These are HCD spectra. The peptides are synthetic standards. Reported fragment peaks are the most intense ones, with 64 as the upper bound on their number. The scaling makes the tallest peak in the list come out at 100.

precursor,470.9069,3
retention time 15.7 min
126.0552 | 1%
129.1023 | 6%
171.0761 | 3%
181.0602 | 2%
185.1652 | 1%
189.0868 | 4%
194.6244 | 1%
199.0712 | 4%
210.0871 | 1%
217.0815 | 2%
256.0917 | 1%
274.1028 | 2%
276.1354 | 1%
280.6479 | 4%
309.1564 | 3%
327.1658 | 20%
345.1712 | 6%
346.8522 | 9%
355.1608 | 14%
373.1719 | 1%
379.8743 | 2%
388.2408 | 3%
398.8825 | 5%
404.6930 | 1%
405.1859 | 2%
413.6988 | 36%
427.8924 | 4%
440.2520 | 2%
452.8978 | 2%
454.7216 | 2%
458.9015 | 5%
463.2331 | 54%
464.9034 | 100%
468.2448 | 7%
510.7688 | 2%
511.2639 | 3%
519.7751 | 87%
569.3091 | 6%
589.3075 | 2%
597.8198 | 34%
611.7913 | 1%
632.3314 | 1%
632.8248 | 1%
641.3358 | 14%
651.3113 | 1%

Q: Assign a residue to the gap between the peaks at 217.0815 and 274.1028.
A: Difference 57.0213, in line with glycine (G) (residue mass 57.0215).

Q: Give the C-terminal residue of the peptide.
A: R, that is, arginine.

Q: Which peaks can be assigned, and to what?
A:
388.2408  y3
194.6244  y3²⁺
280.6479  y5²⁺
345.1712  y6²⁺
413.6988  y7²⁺
463.2331  y8²⁺
519.7751  y9²⁺
569.3091  y10²⁺
379.8743  y10³⁺
597.8198  y11²⁺
398.8825  y11³⁺
641.3358  y12²⁺
427.8924  y12³⁺
217.0815  b2
274.1028  b3
373.1719  b4
454.7216  b9²⁺
404.6930  y7-H2O²⁺
405.1859  y7-NH3²⁺
510.7688  y9-H2O²⁺
511.2639  y9-NH3²⁺
589.3075  y11-NH3²⁺
632.3314  y12-H2O²⁺
632.8248  y12-NH3²⁺
199.0712  b2-H2O
256.0917  b3-H2O
355.1608  b4-H2O
468.2448  b5-H2O
189.0868  a2
464.9034  p-H2O³⁺

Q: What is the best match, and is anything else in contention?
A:
- ESGVLVHEGDRGR (confidence 0.99)